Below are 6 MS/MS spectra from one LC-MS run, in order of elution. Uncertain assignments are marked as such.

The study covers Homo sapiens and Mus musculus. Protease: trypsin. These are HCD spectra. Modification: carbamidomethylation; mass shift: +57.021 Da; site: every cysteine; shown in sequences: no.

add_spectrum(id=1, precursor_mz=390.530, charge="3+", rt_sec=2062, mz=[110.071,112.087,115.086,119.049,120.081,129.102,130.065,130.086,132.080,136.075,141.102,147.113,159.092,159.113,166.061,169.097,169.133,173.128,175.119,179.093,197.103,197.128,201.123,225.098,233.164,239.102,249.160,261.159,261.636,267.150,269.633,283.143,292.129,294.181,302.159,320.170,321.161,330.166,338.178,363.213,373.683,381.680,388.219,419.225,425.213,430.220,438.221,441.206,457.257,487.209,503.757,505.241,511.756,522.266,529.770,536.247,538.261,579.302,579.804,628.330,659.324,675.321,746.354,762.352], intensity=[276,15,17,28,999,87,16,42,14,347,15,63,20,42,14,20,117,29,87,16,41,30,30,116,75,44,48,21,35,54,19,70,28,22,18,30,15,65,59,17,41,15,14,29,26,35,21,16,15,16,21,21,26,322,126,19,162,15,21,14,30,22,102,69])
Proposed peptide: FFLSH[Oxidation]PSYR
Conf.: less likely
Annotation:
- y1, 175.119
- y2, 338.178
- y3, 425.213
- y4, 522.266
- y4++, 261.636
- y5, 675.321
- y6, 762.352
- y6++, 381.680
- y7++, 438.221
- y8++, 511.756
- y2-H2O, 320.170
- y4-NH3, 505.241
- a2, 267.150
- int. LS-CO, 173.128
- int. LS, 201.123
- int. FL-CO, 233.164
- int. FL, 261.159
- H immonium, 110.071
- R-NH3 immonium, 112.087
- F immonium, 120.081
- Y immonium, 136.075

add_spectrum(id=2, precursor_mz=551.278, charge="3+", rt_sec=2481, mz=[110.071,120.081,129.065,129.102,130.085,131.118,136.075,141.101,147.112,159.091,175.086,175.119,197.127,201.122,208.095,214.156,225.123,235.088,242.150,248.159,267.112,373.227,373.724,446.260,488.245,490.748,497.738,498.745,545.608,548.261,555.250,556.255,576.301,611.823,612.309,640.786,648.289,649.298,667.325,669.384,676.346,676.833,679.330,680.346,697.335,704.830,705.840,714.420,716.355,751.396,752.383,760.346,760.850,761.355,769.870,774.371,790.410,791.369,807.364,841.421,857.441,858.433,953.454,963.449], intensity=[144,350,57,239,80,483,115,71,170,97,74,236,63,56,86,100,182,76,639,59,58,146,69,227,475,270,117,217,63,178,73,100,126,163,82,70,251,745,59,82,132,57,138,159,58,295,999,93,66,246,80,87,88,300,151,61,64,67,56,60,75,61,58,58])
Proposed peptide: LQIW[Oxidation]DTAGQERYR
Conf.: more likely than not
Annotation:
- y1, 175.119
- y8++, 490.748
- y9++, 548.261
- y10++, 649.298
- y11++, 705.840
- y12++, 769.870
- b2, 242.150
- y10-NH3++, 640.786
- y12-NH3++, 761.355
- b2-NH3, 225.123
- a2, 214.156
- int. AG, 129.065
- Y immonium, 136.075
- W immonium, 159.091

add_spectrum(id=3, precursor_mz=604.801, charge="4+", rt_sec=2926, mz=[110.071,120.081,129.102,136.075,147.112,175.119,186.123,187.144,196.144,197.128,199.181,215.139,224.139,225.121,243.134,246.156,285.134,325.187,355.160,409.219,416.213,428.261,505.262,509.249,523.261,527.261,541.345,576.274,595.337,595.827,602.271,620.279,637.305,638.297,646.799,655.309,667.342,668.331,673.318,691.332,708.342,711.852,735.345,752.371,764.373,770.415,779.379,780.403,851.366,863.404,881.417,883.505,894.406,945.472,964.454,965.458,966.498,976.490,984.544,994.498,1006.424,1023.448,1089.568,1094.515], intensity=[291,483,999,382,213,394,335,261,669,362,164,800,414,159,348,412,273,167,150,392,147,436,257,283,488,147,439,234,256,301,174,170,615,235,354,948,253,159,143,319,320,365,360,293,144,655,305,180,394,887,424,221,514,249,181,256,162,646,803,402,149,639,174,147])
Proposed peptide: Q[Deamidated]LFHPEQLITGKEDAANNYAR
Conf.: almost certain
Modifications: deamidation on Q1
Formula: C106H162N30O35
Annotation:
- y1, 175.119
- y2, 246.156
- y3, 409.219
- y4, 523.261
- y5, 637.305
- y6, 708.342
- y7, 779.379
- y8, 894.406
- y9, 1023.448
- y10++, 576.274
- y12++, 655.309
- y13++, 711.852
- y17++, 945.472
- b2, 243.134
- b4, 527.261
- b7, 881.417
- b8, 994.498
- y5-NH3, 620.279
- y9-NH3, 1006.424
- y12-NH3++, 646.799
- b2-H2O, 225.121
- b4-H2O, 509.249
- b6-H2O, 735.345
- b7-H2O, 863.404
- b8-H2O, 976.490
- b9-H2O, 1089.568
- a2, 215.139
- a8, 966.498
- int. GK, 186.123
- int. FH, 285.134
- int. PEQ, 355.160
- int. TGKE, 416.213
- H immonium, 110.071
- F immonium, 120.081
- Y immonium, 136.075

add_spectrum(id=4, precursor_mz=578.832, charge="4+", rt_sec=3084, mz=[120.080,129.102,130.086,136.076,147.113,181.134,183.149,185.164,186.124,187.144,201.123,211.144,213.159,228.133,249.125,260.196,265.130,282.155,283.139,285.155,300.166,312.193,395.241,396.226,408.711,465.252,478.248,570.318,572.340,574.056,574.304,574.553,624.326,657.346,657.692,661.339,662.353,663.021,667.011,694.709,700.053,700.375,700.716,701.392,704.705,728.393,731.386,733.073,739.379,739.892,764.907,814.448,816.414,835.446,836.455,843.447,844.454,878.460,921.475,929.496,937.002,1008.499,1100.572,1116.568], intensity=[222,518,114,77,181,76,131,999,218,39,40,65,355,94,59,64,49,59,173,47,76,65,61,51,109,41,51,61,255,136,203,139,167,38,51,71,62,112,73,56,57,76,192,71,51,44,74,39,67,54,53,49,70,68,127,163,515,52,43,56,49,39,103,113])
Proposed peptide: unassigned

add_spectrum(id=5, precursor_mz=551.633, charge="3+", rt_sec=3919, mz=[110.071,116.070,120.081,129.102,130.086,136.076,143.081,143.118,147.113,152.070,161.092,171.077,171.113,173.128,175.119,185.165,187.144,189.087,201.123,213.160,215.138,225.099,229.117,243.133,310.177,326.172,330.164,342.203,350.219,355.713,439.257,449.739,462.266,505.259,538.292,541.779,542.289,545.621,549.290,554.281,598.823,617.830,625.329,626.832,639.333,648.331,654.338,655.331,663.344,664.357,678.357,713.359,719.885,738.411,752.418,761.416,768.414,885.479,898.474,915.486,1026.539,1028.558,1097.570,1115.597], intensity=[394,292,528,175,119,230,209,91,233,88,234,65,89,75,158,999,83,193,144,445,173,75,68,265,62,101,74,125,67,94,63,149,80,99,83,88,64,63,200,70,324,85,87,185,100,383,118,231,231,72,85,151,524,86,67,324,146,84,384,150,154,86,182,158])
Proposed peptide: unassigned

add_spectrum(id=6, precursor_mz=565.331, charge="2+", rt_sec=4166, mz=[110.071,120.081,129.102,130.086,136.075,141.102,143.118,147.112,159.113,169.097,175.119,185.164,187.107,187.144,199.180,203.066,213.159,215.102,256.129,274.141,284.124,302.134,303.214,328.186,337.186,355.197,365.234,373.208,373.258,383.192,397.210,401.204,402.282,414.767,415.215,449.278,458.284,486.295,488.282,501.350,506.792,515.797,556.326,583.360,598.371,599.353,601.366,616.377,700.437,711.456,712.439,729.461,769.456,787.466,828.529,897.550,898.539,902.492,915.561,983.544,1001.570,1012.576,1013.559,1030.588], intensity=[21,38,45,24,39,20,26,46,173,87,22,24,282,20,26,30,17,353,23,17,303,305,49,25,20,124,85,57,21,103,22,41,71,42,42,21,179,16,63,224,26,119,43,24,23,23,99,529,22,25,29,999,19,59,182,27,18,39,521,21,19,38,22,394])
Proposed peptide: VDSVLDVVRK
Conf.: almost certain
Modifications: none
Formula: C49H88N14O16
Annotation:
- y1, 147.112
- y2, 303.214
- y3, 402.282
- y4, 501.350
- y5, 616.377
- y6, 729.461
- y6++, 365.234
- y7, 828.529
- y7++, 414.767
- y8, 915.561
- y8++, 458.284
- y9, 1030.588
- y9++, 515.797
- b2, 215.102
- b3, 302.134
- b4, 401.204
- b9, 983.544
- y1-H2O, 129.102
- y1-NH3, 130.086
- y5-H2O, 598.371
- y5-NH3, 599.353
- y6-H2O, 711.456
- y6-NH3, 712.439
- y8-H2O, 897.550
- y8-NH3, 898.539
- y8-H2O++, 449.278
- y9-H2O, 1012.576
- y9-NH3, 1013.559
- y9-H2O++, 506.792
- b3-H2O, 284.124
- b4-H2O, 383.192
- a2, 187.107
- a3, 274.141
- a4, 373.208
- parent-H2O++, 556.326
- int. VL-CO, 185.164
- int. DS, 203.066
- int. VL, 213.159
- int. VLD, 328.186
- int. DSVL, 415.215